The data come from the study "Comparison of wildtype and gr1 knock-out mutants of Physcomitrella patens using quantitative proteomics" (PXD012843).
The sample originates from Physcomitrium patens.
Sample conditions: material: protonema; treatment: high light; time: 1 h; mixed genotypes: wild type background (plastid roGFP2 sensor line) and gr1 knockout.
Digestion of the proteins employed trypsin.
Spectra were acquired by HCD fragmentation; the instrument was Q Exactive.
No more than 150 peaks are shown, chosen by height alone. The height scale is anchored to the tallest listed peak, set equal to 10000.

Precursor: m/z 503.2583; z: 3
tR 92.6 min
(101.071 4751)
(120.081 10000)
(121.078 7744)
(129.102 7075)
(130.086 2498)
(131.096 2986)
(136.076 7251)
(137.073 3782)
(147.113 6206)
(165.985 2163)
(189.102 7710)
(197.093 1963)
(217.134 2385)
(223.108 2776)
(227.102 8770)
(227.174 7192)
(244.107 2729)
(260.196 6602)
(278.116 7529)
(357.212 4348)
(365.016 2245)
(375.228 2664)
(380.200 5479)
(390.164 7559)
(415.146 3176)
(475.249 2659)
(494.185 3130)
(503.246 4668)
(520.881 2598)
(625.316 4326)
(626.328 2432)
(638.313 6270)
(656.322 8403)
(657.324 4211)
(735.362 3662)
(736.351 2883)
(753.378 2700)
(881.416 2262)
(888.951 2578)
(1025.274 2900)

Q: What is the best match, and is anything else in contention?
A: KIDPDSVQSYDLK
Conf.: 99%

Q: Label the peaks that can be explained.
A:
| m/z | ion |
|---|---|
| 147.113 | y1+ +K |
| 260.196 | y2+ +L |
| 375.228 | y3+ +D |
| 625.316 | y5+ +SY |
| 753.378 | y6+ +Q |
| 357.212 | b3+ +KID |
| 656.322 | b6+ +PDS |
| 129.102 | y1-H2O+ |
| 130.086 | y1-NH3+ |
| 735.362 | y6-H2O+ |
| 736.351 | y6-NH3+ |
| 638.313 | b6-H2O+ |
| 415.146 | DPDS internal |
| 494.185 | QSYD internal |
| 101.071 | immonium Q |
| 136.076 | immonium Y |
| 657.324 | b6+ M+1 |

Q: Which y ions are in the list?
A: y1, y2, y3, y5 and y6.

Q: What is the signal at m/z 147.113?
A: That peak, m/z 147.113, is y1+: the last residue (K), charge 1+.